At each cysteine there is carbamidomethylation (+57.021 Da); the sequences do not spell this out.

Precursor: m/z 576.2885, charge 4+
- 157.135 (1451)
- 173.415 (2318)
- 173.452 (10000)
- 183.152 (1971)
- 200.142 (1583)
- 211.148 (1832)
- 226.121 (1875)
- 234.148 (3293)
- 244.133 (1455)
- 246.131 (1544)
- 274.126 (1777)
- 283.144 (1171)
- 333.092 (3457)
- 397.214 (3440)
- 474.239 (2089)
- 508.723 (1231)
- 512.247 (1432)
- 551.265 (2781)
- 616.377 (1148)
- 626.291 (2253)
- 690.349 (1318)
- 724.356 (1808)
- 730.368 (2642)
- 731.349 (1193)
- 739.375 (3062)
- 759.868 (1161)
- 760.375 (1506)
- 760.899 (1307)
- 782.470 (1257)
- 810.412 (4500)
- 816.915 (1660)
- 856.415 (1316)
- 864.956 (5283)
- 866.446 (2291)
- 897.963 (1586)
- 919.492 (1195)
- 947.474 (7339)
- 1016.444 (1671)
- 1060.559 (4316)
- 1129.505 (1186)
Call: ICGDKPLACNILHALNDYSK [possible]; or ICGDKPLACNILHAINDYSK [possible]
I/L variants: identical fragment masses.
Measured neutral mass: 2301.125 Da
Peak identities for the leading candidate: 183.152 int(PL-CO), 211.148 int(PL), 234.148 y2, 244.133 int(DK), 246.131 a2, 274.126 b2, 333.092 int(CGD), 397.214 y3, 474.239 y8 2+, 512.247 y4, 626.291 y5, 690.349 b18 3+, 724.356 y12 2+, 730.368 y19 3+, 739.375 y6, 810.412 y7, 864.956 y15 2+, 947.474 y8, 1060.559 y9

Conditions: The origin of the sample is Fusobacterium nucleatum subsp. nucleatum ATCC 23726. Sample conditions: strain: ATCC 23726. The peptides result from digestion with trypsin. Spectra were acquired by HCD fragmentation; the instrument was Orbitrap Fusion.